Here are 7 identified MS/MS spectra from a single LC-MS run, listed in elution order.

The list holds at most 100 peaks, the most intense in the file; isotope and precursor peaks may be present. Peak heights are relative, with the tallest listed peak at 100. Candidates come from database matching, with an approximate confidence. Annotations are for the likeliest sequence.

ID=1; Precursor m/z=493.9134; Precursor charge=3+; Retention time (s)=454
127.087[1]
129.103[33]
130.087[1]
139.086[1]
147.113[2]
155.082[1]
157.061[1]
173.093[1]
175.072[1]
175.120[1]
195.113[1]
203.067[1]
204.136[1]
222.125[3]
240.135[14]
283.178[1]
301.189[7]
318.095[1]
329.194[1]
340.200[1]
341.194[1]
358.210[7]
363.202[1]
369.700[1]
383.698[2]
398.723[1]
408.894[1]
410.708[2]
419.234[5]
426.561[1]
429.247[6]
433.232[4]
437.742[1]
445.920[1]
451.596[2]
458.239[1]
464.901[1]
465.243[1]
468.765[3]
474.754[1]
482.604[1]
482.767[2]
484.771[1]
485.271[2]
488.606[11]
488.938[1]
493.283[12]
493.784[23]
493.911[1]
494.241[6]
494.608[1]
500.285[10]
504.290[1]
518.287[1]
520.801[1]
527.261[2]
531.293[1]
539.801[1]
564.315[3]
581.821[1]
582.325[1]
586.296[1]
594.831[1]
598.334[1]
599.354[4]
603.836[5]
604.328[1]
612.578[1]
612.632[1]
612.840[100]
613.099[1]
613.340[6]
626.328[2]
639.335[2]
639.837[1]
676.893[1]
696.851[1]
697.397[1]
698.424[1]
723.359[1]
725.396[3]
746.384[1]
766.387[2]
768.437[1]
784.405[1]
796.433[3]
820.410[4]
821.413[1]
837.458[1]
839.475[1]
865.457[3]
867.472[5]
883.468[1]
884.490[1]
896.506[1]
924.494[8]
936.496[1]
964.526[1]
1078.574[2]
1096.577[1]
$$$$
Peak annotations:
175.120 y1+ +R
329.194 y3+ +PG
458.239 y4+ +E
586.296 y5+ +Q
723.359 y6+ +H
820.410 y7+ +P
410.708 y7++
474.754 y8++ +K
531.293 y9++ +L
581.821 y10++ +T
639.335 y11++ +D
426.561 y11+++
696.851 y12++ +D
464.901 y12+++
203.067 b2+ +SD
318.095 b3+ +D
175.072 a2+
493.911 prec+++
582.325 y10++ 13C
639.837 y11++ 13C
821.413 y7+ 13C
First choice: SDDTLKPHQEPGR, probability 0.90
Matched intensity: 7% | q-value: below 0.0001

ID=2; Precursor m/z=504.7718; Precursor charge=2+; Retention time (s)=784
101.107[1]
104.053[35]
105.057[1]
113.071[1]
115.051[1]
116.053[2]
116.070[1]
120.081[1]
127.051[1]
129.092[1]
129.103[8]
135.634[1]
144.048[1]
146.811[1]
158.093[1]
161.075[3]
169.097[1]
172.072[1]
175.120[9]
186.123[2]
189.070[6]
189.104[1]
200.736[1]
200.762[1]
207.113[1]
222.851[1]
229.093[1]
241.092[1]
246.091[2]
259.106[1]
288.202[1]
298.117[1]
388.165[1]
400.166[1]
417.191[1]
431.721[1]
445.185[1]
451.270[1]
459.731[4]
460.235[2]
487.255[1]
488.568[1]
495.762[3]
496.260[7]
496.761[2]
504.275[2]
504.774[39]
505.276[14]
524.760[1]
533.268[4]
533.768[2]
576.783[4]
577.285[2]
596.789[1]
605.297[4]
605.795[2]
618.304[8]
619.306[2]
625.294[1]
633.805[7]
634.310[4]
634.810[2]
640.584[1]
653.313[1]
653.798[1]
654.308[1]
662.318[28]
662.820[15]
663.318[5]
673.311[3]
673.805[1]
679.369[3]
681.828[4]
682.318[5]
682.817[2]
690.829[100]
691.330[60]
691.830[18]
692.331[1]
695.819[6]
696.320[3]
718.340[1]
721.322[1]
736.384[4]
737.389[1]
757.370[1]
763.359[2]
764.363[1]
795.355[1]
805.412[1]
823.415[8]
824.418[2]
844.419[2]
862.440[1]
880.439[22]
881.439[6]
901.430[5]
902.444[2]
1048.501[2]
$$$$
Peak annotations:
175.120 y1+ +R
288.202 y2+ +L
451.270 y3+ +Y
679.369 y5+ +PM
736.384 y6+ +G
823.415 y7+ +S
880.439 y8+ +G
186.123 b2+ +KG
158.093 y1-NH3+
805.412 y7-H2O+
431.721 y8-H2O++
169.097 b2-NH3+
101.107 a1+
495.762 prec-H2O++
496.260 prec-NH3++
504.774 prec++
104.053 immonium M
105.057 immonium M 13C
496.761 prec-NH3++ 13C
505.276 prec++ 13C
737.389 y6+ 13C
824.418 y7+ 13C
881.439 y8+ 13C
First choice: KGSGPMYLR, probability 0.99
Matched intensity: 31% | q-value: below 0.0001

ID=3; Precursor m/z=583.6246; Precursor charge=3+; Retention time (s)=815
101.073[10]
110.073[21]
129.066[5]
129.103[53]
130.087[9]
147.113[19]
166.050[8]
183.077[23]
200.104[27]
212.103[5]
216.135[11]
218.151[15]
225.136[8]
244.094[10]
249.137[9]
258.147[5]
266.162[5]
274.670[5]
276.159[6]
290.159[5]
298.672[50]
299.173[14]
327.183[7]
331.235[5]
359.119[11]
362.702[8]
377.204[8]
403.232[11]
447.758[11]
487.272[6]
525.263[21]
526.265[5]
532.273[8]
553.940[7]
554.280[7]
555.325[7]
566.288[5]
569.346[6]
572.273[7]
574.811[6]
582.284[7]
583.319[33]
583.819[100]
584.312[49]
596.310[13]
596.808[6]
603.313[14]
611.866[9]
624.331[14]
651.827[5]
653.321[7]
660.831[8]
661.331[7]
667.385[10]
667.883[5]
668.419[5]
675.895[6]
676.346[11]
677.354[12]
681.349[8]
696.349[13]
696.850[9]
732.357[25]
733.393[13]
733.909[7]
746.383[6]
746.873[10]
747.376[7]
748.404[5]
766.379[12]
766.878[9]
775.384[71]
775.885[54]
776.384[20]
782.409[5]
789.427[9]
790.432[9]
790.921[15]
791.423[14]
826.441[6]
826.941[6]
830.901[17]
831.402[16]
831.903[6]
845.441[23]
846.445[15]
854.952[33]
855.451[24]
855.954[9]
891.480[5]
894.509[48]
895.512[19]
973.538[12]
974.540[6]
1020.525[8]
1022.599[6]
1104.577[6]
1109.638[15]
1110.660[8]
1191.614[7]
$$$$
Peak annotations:
147.113 y1+ +K
218.151 y2+ +A
403.232 y4+ +GQ
532.273 y5+ +E
603.313 y6+ +A
732.357 y7+ +E
845.441 y8+ +I
973.538 y9+ +K
487.272 y9++
1104.577 y10+ +M
1191.614 y11+ +S
596.310 y11++
660.831 y12++ +E
696.349 y13++ +A
746.873 y14++ +T
775.384 y15++ +G
200.104 b2+ +AQ
129.103 y1-H2O+
130.087 y1-NH3+
651.827 y12-H2O++
766.379 y15-H2O++
830.901 y16-NH3++
183.077 b2-NH3+
101.073 immonium Q
596.808 y11++ 13C
661.331 y12++ 13C
696.850 y13++ 13C
747.376 y14++ 13C
766.878 y15-H2O++ 13C
775.885 y15++ 13C
776.384 y15++ 13C2
831.402 y16-NH3++ 13C
831.903 y16-NH3++ 13C2
846.445 y8+ 13C
974.540 y9+ 13C
First choice: AQGTAESMKIEAEGQAK, probability 0.99
Matched intensity: 41% | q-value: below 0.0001
Probable co-eluting peptide: HKGMAVGADDQISKPEVTHLAK, 4+, precursor 583.81. Ions: b2+ 266.162, y3+ 331.235, b5+ 525.263, y5+ 569.346, b6+ 624.331, b7+ 681.349, y8+ 894.509, y9+ 1022.599, y10+ 1109.638

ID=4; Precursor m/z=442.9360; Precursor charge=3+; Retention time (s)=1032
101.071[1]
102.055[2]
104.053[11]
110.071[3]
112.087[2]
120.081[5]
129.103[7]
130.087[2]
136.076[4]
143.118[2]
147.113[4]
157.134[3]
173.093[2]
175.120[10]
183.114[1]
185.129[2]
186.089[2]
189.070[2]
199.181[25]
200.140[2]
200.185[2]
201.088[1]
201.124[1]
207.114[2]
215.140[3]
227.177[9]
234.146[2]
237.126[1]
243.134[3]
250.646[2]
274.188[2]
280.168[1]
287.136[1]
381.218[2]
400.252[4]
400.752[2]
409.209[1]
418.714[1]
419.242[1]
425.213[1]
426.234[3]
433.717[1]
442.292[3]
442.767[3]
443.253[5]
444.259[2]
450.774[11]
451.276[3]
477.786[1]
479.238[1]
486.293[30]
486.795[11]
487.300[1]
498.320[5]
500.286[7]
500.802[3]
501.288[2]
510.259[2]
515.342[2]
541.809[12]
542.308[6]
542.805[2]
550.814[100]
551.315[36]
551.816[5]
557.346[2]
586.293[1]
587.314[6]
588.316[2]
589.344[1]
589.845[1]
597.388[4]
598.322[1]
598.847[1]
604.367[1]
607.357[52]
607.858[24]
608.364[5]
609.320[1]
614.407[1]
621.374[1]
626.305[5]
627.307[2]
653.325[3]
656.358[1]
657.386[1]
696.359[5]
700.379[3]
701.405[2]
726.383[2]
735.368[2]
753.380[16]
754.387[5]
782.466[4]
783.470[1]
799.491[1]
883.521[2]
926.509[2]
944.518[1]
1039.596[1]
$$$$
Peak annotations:
175.120 y1+ +R
515.342 y4+ +ALR
614.407 y5+ +V
799.491 y7+ +GQ
400.252 y7++
450.774 y8++ +T
486.293 y9++ +A
550.814 y10++ +E
607.357 y11++ +L
227.177 b2+ +IL
498.320 y4-NH3+
597.388 y5-NH3+
782.466 y7-NH3+
883.521 y8-NH3+
541.809 y10-H2O++
598.847 y11-NH3++
696.359 b7-NH3+
199.181 a2+
157.134 AL-CO internal
173.093 AT internal
185.129 AL internal
186.089 GQ internal
201.088 EA internal
215.140 LE-CO internal
243.134 LE internal
287.136 TGQ internal
101.071 immonium Q
102.055 immonium E
112.087 immonium R-NH3
200.185 a2+ 13C
400.752 y7++ 13C
451.276 y8++ 13C
486.795 y9++ 13C
487.300 y9++ 13C2
542.308 y10-H2O++ 13C
542.805 y10-H2O++ 13C2
551.315 y10++ 13C
551.816 y10++ 13C2
607.858 y11++ 13C
608.364 y11++ 13C2
783.470 y7-NH3+ 13C
First choice: ILEATGQVALRR, probability 0.99
Matched intensity: 71% | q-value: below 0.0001

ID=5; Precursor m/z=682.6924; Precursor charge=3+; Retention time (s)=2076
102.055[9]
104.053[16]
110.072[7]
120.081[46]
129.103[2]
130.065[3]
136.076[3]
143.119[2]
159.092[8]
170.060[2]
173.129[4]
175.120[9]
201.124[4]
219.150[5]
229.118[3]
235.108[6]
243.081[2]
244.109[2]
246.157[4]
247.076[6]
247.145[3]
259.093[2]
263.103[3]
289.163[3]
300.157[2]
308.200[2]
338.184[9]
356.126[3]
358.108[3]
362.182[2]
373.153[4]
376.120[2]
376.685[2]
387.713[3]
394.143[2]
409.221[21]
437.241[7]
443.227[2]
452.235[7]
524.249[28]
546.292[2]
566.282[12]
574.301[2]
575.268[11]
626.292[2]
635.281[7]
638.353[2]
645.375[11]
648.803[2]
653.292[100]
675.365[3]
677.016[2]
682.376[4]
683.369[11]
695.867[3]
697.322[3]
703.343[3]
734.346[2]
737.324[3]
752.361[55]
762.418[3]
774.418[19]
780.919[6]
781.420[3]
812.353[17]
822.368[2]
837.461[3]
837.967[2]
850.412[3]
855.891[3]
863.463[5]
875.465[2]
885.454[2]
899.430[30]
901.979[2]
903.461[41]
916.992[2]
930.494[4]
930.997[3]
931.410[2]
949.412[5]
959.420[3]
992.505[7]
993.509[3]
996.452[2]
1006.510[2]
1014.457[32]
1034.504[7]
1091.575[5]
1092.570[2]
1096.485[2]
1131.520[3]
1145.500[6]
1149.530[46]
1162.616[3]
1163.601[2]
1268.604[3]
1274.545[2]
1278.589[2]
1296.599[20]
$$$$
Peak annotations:
175.120 y1+ +R
762.418 y7+
863.463 y8+ +T
992.505 y9+ +E
1091.575 y10+ +V
546.292 y10++
1162.616 y11+ +A
638.353 y12++ +L
695.867 y13++ +D
780.919 y15++ +GI
837.461 y16++ +L
901.979 y17++ +E
930.494 y18++ +G
244.109 b2+ +WG
373.153 b3+ +E
677.016 prec-NH3+++
102.055 immonium E
159.092 immonium W
781.420 y15++ 13C
837.967 y16++ 13C
930.997 y18++ 13C
993.509 y9+ 13C
1092.570 y10+ 13C
First choice: WGELGIDLAVETSGTVKDR, probability 0.90
Matched intensity: 11% | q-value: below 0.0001
Probable co-eluting peptide: TVHPPLEEMDFVEDYAR, 3+, precursor 683.32. Ions: b2+ 201.124, y2+ 246.157, b3+ 338.184, y3+ 409.221, y4+ 524.249, b6+ 645.375, y5+ 653.292, y6+ 752.361, b7+ 774.418, y7+ 899.430, b8+ 903.461, y8+ 1014.457, b9+ 1034.504, y9+ 1145.500, b10+ 1149.530, y10+ 1274.545, b11+ 1296.599

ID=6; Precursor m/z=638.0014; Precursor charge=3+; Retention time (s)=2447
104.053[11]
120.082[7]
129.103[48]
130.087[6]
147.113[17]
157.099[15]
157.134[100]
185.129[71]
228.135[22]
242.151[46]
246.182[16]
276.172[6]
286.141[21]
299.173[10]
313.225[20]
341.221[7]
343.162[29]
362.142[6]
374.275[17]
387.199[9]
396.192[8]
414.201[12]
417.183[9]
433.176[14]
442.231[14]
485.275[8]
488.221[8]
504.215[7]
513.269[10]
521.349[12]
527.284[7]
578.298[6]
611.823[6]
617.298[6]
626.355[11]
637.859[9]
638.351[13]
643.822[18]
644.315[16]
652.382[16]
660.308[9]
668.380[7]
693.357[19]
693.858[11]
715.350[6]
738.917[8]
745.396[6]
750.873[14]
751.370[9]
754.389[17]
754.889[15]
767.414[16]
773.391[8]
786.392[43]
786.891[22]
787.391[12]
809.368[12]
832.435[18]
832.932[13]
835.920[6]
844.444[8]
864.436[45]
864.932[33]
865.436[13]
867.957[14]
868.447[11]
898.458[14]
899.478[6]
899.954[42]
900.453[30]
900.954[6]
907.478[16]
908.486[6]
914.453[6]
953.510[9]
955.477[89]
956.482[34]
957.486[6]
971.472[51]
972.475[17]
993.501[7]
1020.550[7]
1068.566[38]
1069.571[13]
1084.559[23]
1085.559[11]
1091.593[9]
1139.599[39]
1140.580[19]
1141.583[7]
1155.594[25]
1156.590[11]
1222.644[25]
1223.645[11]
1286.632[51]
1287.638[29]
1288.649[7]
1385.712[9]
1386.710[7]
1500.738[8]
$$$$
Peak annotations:
147.113 y1+ +K
246.182 y2+ +V
374.275 y3+ +K
521.349 y4+ +F
652.382 y5+ +M
767.414 y6+ +D
898.458 y7+ +M
955.477 y8+ +G
1068.566 y9+ +L
1139.599 y10+ +A
1286.632 y11+ +M(+15.99)
643.822 y11++
1385.712 y12+ +V
693.357 y12++
1500.738 y13+ +D
750.873 y13++
786.392 y14++ +A
835.920 y15++ +V
864.436 y16++ +G
899.954 y17++ +A
185.129 b2+ +IA
242.151 b3+ +G
341.221 b4+ +V
527.284 b6+ +AD
626.355 b7+ +V
773.391 b8+ +M(+15.99)
129.103 y1-H2O+
130.087 y1-NH3+
1222.644 y11-CH4SO+
611.823 y11-CH4SO++
754.389 y14-CH4SO++
832.435 y16-CH4SO++
867.957 y17-CH4SO++
157.134 a2+
313.225 a4+
745.396 a8+
157.099 GV internal
228.135 AGV internal
276.172 FK internal
286.141 VAD internal
299.173 AGVA internal
343.162 GVAD internal
362.142 DVM(+15.99) internal
417.183 LGMD internal
433.176 ADVM(+15.99) internal
104.053 immonium M
120.082 immonium F
693.858 y12++ 13C
751.370 y13++ 13C
754.889 y14-CH4SO++ 13C
786.891 y14++ 13C
787.391 y14++ 13C2
832.932 y16-CH4SO++ 13C
864.932 y16++ 13C
865.436 y16++ 13C2
900.453 y17++ 13C
900.954 y17++ 13C2
956.482 y8+ 13C
957.486 y8+ 13C2
1069.571 y9+ 13C
1223.645 y11-CH4SO+ 13C
1287.638 y11+ 13C
1288.649 y11+ 13C2
1386.710 y12+ 13C
First choice: IAGVADVM(+15.99)ALGMDMFKVK, probability 0.85 / IAGVADVMALGM(+15.99)DMFKVK, probability 0.10
Positional isomers that this scan does not fully resolve.
Matched intensity: 77% | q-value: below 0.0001

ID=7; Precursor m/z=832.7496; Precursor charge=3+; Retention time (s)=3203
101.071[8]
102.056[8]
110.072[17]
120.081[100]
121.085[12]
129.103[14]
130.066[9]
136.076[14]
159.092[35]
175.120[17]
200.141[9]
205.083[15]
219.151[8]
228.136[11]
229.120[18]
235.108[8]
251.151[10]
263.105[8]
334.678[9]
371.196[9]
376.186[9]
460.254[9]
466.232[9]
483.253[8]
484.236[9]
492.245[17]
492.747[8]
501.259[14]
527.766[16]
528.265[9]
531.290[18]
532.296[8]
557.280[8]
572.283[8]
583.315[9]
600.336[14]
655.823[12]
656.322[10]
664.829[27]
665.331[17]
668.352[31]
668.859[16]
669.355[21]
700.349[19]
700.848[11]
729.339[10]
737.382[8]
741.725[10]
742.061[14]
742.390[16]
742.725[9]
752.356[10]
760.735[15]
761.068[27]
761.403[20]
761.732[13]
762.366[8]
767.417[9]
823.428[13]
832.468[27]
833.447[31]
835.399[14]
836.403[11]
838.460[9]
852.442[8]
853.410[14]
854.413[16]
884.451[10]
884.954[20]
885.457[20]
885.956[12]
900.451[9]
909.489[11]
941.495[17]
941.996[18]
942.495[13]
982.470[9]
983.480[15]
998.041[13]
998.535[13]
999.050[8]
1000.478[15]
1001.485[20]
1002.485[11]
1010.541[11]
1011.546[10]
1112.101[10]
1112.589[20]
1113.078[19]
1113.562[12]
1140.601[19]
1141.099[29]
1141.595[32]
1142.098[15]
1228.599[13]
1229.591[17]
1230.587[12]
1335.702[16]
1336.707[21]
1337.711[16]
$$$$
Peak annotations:
205.083 y2+ +DA
228.136 b2+ +QV
501.259 b5+ +TTA
600.336 b6+ +V
900.451 b10+
1001.485 b11+ +T
483.253 b5-H2O+
484.236 b5-NH3+
583.315 b6-NH3+
983.480 b11-H2O+
101.071 a1+
200.141 a2+
371.196 LEQ internal
102.056 immonium E
120.081 immonium F
136.076 immonium Y
121.085 immonium F 13C
1002.485 b11+ 13C
First choice: QVTTAVGDGATAANAAFVYLEQLDA, probability 0.90
Matched intensity: 20% | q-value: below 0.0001
Probable co-eluting peptide: LHTVDGETFIDFVESWGPMLLGHTHPEVTAAVHAAVDR, 5+, precursor 831.82. Ions: y1+ 175.120, b2+ 251.151, y4+ 460.254, y5+ 531.290, y6+ 668.352, b7+ 752.356, y7+ 767.417, y8+ 838.460, b8+ 853.410, y9+ 909.489, b9+ 1000.478, y10+ 1010.541, b10+ 1113.562, y13+ 1335.702

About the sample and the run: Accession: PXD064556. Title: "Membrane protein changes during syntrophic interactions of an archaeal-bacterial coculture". Species in the dataset: Nitratidesulfovibrio vulgaris str. Hildenborough and Methanococcus maripaludis S2. The sample: material: whole cells; medium: CCMA medium, anaerobic, 37 °C; time: stationary phase. Cleaved with trypsin. Instrument: Orbitrap Exploris 480 (fragmentation by HCD).